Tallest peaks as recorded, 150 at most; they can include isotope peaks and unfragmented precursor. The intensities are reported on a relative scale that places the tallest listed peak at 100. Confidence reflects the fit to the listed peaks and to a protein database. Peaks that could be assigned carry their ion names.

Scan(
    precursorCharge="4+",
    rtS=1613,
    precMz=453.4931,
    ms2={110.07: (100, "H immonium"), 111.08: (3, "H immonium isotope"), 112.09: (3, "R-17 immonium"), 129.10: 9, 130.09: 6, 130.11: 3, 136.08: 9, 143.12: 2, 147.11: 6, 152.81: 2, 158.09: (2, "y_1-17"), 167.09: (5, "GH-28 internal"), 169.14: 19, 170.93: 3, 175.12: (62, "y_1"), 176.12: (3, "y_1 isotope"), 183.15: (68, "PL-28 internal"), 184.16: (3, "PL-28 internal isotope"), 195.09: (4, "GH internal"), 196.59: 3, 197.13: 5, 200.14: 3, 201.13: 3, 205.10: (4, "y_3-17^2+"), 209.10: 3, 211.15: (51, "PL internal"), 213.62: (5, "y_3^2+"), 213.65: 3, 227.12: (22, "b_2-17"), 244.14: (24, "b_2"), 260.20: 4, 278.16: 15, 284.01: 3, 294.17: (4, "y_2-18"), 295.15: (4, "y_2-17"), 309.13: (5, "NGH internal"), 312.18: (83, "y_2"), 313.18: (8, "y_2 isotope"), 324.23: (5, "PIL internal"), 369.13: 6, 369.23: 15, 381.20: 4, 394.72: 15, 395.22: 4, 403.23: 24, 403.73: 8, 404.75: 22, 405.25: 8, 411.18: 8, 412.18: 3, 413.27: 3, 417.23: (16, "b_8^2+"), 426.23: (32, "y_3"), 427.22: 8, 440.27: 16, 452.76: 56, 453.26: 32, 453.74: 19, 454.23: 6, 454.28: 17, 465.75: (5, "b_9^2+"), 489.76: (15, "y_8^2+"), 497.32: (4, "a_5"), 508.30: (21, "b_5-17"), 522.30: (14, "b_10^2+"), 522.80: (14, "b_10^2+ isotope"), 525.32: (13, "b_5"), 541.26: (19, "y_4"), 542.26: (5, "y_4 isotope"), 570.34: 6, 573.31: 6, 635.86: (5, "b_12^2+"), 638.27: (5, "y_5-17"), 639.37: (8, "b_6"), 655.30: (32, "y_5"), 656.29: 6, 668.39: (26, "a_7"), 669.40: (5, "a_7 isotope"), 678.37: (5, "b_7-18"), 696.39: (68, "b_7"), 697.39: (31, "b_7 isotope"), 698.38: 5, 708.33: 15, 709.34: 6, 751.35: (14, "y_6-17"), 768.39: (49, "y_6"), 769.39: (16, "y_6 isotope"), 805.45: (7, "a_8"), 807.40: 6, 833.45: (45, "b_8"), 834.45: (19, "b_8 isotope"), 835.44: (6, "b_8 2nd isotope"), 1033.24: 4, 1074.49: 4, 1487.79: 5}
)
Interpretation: SRPLANGHPILNN[+0.9840]NHR (0.80); alternatively SRPLANGHPILNNN[+0.9840]HR (0.15)
Positional isomers that this scan does not fully resolve.
Protein: Ceramide synthase 2 (CERS2, Q96G23)
Location: 362-377
Observed mass: 1809.943 Da

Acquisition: The sample was prepared from Homo sapiens. Digestion: trypsin. Tandem mass spectra were obtained by HCD.